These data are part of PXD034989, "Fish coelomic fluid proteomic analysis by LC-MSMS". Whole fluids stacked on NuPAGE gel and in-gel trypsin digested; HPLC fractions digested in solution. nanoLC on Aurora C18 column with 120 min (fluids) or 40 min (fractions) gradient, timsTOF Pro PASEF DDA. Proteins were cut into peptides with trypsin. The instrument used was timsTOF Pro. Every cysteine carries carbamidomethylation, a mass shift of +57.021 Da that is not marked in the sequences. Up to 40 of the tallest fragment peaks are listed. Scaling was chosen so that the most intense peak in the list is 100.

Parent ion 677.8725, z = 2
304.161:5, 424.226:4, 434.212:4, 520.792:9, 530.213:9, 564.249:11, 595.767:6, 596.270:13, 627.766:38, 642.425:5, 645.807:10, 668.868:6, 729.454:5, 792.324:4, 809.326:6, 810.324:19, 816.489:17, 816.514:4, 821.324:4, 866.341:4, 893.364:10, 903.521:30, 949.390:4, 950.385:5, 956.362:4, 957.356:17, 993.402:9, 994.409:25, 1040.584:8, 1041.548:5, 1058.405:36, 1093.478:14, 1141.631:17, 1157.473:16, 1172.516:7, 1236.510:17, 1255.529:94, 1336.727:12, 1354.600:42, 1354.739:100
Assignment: GGVTHSSSGLLAIR
ID confidence: 90%
Mods: none; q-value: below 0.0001; Order not shown by the fragments: G1-V3, G9-R14
Matched peaks: 1354.739 precursor, 903.521 y(9), 1141.631 y(11), 816.489 y(8), 520.792 y(10)(2+), 1040.584 y(10), 668.868 precursor-18(2+), 729.454 y(7), 642.425 y(6), 434.212 b(5)-18